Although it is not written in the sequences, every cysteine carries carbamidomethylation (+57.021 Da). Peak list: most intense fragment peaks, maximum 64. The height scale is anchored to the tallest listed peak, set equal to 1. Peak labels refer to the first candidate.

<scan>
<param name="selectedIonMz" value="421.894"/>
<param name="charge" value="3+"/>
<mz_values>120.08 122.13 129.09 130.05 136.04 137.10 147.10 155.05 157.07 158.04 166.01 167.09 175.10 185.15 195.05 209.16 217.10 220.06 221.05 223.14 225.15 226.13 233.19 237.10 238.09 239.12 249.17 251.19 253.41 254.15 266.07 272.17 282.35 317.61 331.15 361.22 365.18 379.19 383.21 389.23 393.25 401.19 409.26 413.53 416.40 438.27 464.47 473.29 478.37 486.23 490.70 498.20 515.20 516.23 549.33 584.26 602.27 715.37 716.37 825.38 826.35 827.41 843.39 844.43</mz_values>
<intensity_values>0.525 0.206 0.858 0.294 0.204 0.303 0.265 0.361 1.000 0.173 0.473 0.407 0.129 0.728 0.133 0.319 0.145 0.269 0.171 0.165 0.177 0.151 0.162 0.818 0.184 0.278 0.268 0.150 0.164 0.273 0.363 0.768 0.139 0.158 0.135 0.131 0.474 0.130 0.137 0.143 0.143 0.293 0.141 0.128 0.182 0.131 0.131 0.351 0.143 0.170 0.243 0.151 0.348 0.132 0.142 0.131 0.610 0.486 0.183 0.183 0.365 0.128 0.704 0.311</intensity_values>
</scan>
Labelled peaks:
mz,ion
272.17,y2 +SR[Label:13C(6)15N(4)]
401.19,y3 +E
515.20,y4 +N
602.27,y5 +S
715.37,y6 +L
843.39,y7 +Q
490.70,y8++ +H
549.33,b5
254.15,y2-H2O
383.21,y3-H2O
498.20,y4-NH3
157.07,a2
393.25,a4
185.15,y1 or b2
516.23,y4 isotope
716.37,y6 isotope
844.43,y7 isotope
First choice: ALVHQLSNESR[Label:13C(6)15N(4)]
Reliability: very strong
Other candidates: none in contention
Modifications: a heavy SILAC label on R11; Calculated mass: 1262.6607 Da; Explained intensity: 36%; Cleavages seen: 7 of 10; Protein match: Oxysterol-binding protein-related protein 3 (OSBPL3, Q9H4L5); Residues the ladder does not order: A1-V3, S10-R11

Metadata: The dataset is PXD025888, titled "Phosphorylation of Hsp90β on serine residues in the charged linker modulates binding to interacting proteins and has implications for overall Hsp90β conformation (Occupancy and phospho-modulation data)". The sample was taken from Homo sapiens. MS used: Orbitrap Fusion. The fragment scans are low resolution (about ±0.5 m/z).